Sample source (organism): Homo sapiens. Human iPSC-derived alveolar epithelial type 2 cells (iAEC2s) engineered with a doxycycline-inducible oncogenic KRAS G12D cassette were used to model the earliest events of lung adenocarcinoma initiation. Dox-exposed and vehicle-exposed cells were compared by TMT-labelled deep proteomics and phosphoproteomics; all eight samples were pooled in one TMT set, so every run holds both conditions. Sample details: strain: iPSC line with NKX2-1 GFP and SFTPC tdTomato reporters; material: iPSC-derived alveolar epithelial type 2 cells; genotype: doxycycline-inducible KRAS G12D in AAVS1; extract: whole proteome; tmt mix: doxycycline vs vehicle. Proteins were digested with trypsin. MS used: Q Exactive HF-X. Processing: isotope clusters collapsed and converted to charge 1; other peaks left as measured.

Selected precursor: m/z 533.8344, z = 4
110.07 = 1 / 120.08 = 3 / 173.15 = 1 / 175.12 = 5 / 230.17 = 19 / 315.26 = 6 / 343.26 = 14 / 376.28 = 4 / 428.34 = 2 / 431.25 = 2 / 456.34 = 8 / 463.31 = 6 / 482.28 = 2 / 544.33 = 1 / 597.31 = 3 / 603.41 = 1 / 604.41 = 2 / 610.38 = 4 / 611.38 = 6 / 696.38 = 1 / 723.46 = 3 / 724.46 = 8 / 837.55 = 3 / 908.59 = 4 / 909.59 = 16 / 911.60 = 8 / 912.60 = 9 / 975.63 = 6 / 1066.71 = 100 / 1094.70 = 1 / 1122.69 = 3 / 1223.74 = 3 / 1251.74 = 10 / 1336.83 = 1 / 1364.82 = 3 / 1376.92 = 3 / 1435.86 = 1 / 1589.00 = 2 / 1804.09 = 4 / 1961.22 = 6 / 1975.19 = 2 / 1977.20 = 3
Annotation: 175.12 [y1], 1376.92 [y7], 1589.00 [y9], 431.25 [b2], 544.33 [b3], 120.08 [F immonium], 230.17 [intact tag]
Possible identities:
1. [TMT6plex]-SNLPDNLK[TMT6plex]K[TMT6plex]LFR, probability 0.90
Modifications: a TMT 6/10/11-plex tag on the N-terminus, a TMT 6/10/11-plex tag on K8 and a TMT 6/10/11-plex tag on K9; Calculated monoisotopic mass: 2131.3086 Da; Intensity explained: 12%; Cleavages seen: 4 of 11; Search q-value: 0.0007; From protein: Cytoplasmic dynein 1 heavy chain 1 (DYNC1H1, Q14204); Taxon: Homo sapiens; Observed mass: 2131.308 Da